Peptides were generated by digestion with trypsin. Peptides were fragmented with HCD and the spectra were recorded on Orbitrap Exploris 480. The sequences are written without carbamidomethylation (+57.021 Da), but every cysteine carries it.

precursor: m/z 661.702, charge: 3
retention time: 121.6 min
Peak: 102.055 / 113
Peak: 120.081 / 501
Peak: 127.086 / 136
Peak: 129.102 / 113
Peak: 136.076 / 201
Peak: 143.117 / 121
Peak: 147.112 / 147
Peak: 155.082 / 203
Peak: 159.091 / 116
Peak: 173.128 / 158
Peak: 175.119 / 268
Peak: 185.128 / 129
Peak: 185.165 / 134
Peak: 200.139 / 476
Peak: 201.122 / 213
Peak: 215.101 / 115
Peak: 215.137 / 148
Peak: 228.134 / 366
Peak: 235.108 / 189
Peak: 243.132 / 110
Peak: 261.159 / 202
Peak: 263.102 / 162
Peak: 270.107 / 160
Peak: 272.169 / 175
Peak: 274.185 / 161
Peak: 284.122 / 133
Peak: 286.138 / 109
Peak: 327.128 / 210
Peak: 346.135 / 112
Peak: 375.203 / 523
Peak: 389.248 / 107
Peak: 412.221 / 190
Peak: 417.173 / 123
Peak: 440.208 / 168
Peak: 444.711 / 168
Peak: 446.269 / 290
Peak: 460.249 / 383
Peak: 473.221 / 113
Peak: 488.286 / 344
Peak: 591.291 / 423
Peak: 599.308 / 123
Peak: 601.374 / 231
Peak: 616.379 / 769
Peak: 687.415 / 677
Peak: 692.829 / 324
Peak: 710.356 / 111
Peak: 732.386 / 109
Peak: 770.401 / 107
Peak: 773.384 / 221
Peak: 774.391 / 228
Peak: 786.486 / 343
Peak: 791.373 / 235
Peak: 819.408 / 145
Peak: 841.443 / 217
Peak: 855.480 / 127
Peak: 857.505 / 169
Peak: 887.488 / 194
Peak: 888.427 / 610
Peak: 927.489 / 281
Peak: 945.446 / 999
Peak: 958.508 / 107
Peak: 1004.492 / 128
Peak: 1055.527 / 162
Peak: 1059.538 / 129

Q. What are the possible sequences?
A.
1. LAVNTAEAAVDAAVAGLGITR: near certain

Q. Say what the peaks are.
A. 175.119 (y1), 389.248 (y3), 446.269 (y4), 616.379 (y6), 687.415 (y7), 786.486 (y8), 857.505 (y9), 185.128 (b2), 770.401 (b8), 841.443 (b9), 1055.527 (b11), 286.138 (internal AVD), 102.055 (imm(E))
Probably co-isolated: NLFLLPGDGIGPEAMGEVR [z=3] - 228.134 (b2), 274.185 (y2), 375.203 (b3), 460.249 (y4), 488.286 (b4), 591.291 (y5), 791.373 (y7), 927.489 (b9), 945.446 (y9)